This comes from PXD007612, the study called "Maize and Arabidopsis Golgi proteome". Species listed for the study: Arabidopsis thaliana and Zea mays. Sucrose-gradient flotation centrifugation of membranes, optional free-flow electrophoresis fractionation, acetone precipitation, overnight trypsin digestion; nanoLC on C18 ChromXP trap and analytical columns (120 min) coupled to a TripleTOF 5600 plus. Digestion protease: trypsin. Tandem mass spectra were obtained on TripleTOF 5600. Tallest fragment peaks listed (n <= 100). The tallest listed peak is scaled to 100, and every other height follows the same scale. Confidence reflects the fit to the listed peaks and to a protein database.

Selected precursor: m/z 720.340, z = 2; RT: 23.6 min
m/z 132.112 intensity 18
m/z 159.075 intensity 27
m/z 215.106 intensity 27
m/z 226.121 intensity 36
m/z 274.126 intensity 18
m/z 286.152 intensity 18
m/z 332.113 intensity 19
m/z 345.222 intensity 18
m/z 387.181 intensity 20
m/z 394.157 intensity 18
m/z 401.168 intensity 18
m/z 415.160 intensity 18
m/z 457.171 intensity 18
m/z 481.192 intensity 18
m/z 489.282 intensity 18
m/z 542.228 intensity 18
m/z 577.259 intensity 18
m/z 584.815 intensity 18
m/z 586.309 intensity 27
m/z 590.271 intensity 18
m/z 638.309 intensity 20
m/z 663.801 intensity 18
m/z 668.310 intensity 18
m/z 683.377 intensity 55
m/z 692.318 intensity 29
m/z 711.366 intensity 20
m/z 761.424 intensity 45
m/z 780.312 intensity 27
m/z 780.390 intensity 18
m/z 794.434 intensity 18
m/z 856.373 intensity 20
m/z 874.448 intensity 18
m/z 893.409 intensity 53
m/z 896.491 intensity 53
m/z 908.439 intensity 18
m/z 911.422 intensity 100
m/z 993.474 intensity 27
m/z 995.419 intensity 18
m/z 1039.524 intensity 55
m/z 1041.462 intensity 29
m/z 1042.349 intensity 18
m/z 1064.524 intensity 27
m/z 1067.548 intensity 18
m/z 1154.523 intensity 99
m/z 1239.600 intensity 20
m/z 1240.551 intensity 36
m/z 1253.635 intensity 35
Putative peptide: ADVDKYRSEDEL, probability 99%
Monoisotopic mass: 1438.6576 Da | Intensity explained: 39% | Cleavages seen: 7 of 11 | Protein: Embryonic protein DC-8 (B6TK66)
What each peak is: y7 = 911.422, y9 = 1154.523, y8 = 1039.524, y7-H2O = 893.409, y10 = 1253.635, b6 = 692.318, b9 = 1064.524, a2 = 159.075, p-H2O++ = 711.366, internal-SED = 332.113, b10++ = 590.271, b3 = 286.152, b4 = 401.168